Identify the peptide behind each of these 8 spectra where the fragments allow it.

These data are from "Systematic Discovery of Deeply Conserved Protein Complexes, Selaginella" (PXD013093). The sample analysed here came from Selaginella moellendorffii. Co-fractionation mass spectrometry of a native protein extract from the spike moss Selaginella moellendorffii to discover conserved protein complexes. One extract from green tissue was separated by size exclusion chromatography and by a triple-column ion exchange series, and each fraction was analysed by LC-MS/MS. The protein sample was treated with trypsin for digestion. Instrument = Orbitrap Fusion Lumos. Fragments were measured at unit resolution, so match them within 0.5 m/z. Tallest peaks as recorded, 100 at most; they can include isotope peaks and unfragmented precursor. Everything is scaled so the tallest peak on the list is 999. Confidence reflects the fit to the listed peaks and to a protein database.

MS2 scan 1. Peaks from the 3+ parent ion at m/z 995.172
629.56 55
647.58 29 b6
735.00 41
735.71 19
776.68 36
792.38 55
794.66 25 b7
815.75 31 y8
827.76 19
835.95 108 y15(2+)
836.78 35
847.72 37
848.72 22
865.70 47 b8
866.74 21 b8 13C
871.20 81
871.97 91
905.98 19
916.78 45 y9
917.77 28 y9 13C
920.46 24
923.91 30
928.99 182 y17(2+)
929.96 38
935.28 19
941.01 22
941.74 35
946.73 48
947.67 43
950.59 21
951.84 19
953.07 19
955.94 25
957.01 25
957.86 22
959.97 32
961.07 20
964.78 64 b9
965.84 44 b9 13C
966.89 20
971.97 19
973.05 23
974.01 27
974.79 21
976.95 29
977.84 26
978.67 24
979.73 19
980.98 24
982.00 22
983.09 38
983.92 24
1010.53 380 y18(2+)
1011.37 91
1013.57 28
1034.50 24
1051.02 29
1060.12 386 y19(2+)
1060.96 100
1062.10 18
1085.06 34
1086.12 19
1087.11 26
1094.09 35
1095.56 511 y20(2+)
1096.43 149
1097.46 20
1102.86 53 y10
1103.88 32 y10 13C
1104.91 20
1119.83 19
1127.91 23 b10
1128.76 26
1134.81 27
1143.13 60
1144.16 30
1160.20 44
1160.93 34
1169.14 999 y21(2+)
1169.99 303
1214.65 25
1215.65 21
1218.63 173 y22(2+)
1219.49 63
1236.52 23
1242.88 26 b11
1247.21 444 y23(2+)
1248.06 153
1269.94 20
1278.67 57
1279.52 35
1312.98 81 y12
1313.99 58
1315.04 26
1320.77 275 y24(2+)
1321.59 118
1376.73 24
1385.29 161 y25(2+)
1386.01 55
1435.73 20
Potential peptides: {"LTEFGVFAVYDASN(deam)RPIWTSTAQPSPK": "probable, 90%"}
Calculated mass: 2982.4763 Da | Protein match: Bulb-type lectin domain-containing protein (SELMODRAFT_438249, D8QVB2) | Species: Selaginella moellendorffii | Measured neutral mass: 2982.494 Da

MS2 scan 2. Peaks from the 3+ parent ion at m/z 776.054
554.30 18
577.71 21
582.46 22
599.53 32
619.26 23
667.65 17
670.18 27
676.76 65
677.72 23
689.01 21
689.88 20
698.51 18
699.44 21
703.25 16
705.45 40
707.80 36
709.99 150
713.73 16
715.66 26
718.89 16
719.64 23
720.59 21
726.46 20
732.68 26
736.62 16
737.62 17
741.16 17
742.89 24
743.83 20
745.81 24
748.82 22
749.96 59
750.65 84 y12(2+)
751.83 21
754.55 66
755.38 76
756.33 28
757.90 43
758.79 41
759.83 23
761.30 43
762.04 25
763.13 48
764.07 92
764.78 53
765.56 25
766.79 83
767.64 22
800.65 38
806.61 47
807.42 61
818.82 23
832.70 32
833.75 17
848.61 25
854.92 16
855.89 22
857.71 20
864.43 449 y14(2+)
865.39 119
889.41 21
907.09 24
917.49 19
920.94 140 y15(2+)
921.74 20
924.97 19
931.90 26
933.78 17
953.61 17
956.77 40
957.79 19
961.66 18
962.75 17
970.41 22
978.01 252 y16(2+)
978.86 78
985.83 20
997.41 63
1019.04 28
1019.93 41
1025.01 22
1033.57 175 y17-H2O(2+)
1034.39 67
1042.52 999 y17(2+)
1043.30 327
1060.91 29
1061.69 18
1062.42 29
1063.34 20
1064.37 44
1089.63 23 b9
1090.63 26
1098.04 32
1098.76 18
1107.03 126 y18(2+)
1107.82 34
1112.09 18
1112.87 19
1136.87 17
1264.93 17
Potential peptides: {"LEENIDIFDFQ(deam)LSDEEIKK": "probable, 85%"}
Calculated mass: 2325.1264 Da | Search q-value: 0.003 | Protein match: NADP-dependent oxidoreductase domain-containing protein (SELMODRAFT_440761, D8RE61) | Species: Selaginella moellendorffii | Measured neutral mass: 2325.140 Da

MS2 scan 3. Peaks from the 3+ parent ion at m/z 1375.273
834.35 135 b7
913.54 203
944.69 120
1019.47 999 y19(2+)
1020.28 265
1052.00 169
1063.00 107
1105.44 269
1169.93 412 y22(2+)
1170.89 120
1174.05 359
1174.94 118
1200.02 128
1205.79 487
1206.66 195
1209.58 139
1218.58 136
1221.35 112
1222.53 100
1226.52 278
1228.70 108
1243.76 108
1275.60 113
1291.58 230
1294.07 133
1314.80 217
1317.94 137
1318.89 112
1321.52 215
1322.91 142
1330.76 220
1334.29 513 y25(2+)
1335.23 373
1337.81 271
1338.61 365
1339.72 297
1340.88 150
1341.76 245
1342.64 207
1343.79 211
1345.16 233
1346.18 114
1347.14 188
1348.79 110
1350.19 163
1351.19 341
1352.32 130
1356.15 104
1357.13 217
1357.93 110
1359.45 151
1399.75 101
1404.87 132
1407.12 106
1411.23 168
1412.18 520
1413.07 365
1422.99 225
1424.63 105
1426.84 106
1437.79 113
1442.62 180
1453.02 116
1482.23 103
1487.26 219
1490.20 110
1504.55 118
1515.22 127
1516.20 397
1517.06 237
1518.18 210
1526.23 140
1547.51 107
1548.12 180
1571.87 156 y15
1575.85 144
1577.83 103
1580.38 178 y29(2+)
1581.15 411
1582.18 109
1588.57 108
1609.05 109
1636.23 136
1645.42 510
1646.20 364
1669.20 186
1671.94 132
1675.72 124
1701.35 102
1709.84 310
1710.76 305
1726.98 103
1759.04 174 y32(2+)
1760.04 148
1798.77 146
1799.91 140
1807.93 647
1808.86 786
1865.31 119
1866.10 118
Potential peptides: {"MDFDPVEEEFESSEIEGDPDRPSEGFSSVAEALEAFK as its M+2 isotope": "likely, 80%"}
Measured neutral mass: 4122.797 Da (M+2 peak)

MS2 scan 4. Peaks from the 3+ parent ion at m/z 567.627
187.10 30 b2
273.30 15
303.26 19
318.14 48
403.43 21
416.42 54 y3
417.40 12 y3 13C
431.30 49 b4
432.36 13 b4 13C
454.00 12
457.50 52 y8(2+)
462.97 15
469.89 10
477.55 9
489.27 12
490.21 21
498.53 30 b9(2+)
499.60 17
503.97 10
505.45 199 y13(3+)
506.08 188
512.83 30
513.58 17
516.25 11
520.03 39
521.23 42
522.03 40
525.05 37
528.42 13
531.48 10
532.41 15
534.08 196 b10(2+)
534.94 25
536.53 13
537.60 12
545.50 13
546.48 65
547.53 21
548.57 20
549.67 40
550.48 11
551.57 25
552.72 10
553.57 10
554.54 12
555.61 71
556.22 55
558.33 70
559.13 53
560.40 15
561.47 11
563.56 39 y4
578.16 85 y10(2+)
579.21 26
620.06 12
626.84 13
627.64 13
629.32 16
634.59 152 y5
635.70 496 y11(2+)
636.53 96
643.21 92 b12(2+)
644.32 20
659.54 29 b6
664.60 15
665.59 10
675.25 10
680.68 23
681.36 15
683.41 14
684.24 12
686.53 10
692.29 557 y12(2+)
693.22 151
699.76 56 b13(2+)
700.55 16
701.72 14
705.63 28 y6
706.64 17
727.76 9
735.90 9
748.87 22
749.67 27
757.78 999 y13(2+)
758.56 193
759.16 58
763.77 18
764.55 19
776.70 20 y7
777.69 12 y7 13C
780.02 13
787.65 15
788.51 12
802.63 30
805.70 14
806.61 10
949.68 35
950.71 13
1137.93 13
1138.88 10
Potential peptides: {"GEMLDLQHAAAFLQR as its M+1 isotope": "probable, 85%", "GEMLDLQ(deam)HAAAFLQR": "unlikely, 10%"}
Calculated mass: 1698.8512 Da | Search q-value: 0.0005 | Measured neutral mass: 1699.859 Da (M+1 peak)

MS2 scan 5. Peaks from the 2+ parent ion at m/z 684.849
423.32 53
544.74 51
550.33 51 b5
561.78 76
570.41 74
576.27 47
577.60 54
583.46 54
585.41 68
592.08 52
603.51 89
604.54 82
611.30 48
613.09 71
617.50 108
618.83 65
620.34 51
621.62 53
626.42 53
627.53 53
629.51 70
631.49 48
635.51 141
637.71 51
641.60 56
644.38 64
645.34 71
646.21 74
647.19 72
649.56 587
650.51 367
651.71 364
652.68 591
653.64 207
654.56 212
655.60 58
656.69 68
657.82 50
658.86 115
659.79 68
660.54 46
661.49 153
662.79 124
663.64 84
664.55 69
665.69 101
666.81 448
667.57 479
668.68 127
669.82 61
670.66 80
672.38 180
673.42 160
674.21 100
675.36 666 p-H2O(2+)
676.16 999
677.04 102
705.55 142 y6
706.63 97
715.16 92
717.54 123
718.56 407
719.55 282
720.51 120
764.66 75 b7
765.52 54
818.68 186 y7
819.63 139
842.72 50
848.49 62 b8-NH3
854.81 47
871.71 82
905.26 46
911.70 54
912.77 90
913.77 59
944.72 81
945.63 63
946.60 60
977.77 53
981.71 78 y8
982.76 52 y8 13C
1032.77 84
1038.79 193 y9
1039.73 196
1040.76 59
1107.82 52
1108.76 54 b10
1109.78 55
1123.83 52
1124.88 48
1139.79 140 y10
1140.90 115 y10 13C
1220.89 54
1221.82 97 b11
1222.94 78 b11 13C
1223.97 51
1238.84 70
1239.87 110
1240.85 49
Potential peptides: {"NNTGYLTTNEIK as its M+1 isotope": "confident, 99%"}
Calculated mass: 1366.6729 Da | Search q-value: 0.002 | Measured neutral mass: 1367.683 Da (M+1 peak)

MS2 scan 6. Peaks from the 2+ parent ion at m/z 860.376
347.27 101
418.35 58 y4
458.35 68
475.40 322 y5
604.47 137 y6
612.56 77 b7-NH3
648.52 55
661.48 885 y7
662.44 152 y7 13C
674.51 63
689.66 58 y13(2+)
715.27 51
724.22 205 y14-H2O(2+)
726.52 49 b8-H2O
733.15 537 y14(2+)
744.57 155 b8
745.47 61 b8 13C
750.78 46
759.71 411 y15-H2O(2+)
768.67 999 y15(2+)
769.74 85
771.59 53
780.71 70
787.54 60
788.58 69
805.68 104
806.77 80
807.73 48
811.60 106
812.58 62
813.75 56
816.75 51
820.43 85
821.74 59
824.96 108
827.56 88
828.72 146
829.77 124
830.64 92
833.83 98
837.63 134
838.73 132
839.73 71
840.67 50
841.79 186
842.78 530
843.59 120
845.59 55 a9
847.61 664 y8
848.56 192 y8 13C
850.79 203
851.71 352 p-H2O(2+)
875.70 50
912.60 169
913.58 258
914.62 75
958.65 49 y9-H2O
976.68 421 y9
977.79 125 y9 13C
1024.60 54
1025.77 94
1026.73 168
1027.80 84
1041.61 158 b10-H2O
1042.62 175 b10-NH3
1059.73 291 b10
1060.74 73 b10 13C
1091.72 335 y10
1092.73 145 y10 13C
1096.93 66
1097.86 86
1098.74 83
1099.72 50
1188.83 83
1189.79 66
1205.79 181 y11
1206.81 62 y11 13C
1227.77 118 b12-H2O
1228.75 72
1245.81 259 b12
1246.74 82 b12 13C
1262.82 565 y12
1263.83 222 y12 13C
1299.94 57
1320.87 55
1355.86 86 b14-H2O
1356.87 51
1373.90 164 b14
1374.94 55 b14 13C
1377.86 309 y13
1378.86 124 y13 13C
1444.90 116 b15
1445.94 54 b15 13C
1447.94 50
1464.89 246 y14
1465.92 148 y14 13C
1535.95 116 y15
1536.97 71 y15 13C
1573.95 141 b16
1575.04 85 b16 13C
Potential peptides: {"ALASDGNDEWGEGAAEK": "confident, 99%"}
Calculated mass: 1718.7384 Da | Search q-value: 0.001 | Measured neutral mass: 1718.737 Da

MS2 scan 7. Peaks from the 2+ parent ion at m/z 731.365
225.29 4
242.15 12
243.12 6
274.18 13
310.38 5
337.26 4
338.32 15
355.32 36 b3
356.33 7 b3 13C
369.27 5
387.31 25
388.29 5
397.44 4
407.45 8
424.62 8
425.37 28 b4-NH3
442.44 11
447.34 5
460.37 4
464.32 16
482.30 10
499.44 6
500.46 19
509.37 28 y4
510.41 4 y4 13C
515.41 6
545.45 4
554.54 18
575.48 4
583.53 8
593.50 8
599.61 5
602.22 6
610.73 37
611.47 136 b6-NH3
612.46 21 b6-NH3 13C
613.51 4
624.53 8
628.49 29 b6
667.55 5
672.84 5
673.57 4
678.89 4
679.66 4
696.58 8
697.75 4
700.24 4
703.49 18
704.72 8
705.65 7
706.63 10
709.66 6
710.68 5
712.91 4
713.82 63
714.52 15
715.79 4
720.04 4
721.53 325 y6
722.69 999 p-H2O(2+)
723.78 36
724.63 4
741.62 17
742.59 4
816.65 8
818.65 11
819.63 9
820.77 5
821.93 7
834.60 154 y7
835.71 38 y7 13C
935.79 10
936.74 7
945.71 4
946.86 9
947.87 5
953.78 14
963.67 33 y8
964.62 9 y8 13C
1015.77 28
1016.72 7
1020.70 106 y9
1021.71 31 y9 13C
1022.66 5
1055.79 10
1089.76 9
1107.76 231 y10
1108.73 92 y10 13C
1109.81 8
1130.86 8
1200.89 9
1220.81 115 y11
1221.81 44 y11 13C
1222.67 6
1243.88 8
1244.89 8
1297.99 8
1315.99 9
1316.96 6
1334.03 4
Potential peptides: {"QLISGELPDGW(kyn)DK": "probable, 85%"}
Calculated mass: 1460.7147 Da | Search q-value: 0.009 | Measured neutral mass: 1460.715 Da

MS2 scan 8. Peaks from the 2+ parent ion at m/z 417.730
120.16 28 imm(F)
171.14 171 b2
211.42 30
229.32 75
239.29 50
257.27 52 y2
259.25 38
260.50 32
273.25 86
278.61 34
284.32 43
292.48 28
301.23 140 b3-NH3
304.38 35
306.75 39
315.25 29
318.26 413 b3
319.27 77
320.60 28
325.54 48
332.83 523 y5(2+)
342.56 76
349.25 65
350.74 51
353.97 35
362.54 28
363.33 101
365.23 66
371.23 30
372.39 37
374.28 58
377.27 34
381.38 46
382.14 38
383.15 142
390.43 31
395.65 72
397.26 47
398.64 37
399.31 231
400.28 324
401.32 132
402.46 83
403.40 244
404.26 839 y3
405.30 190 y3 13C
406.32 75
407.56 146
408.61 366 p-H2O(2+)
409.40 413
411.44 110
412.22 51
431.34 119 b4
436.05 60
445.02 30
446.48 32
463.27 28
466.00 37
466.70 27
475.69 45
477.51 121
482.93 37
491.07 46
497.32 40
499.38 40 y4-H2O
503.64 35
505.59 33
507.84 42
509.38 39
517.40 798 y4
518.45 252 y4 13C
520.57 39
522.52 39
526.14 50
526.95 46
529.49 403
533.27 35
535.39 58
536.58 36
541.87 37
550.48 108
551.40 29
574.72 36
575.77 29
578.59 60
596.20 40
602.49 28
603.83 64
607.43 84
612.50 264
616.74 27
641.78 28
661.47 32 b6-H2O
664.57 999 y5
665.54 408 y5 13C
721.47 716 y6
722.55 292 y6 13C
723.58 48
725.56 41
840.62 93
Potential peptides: {"LGFIFTH": "probable, 95%"}
Calculated mass: 833.4436 Da | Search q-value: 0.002 | Measured neutral mass: 833.445 Da